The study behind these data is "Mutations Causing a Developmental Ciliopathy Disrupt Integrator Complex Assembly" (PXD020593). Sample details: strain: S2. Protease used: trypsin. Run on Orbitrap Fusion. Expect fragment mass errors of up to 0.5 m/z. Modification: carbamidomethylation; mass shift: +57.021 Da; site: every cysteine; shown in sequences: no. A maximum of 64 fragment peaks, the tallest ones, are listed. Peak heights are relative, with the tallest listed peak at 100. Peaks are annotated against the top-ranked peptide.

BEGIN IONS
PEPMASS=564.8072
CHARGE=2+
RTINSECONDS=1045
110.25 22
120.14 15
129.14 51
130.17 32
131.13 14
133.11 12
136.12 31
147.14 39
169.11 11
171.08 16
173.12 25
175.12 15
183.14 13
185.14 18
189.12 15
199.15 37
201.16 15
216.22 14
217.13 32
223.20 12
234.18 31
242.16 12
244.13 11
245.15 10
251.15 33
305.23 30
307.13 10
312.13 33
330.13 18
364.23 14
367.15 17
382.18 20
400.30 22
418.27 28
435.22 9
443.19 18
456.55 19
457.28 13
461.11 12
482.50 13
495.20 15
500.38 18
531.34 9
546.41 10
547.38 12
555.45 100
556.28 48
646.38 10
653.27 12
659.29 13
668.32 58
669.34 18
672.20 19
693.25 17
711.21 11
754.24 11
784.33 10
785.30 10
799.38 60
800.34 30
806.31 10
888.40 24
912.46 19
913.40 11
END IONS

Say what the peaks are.
147.14: y1 +K | 234.18: y2 +S | 305.23: y3 +A | 418.27: y4 +I | 555.45: y5 +H | 668.32: y6 +L | 799.38: y7 +M | 912.46: y8 +I | 500.38: y9++ +S | 217.13: b2 +ES | 330.13: b3 +I | 461.11: b4 +M | 129.14: y1-H2O | 199.15: b2-H2O | 312.13: b3-H2O | 443.19: b4-H2O | 189.12: a2 | 400.30: y4-H2O or y7++ | 110.25: H immonium | 556.28: y5 isotope | 669.34: y6 isotope | 800.34: y7 isotope | 913.40: y8 isotope

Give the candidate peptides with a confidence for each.
ESIMLHIASK
Chance of being right: 99%

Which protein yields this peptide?
Signal recognition particle 19 kDa protein (Srp19, P49963, Drosophila melanogaster), residues 109 to 118.

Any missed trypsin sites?
Missed cleavages: none.

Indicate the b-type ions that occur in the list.
b2, b3 and b4.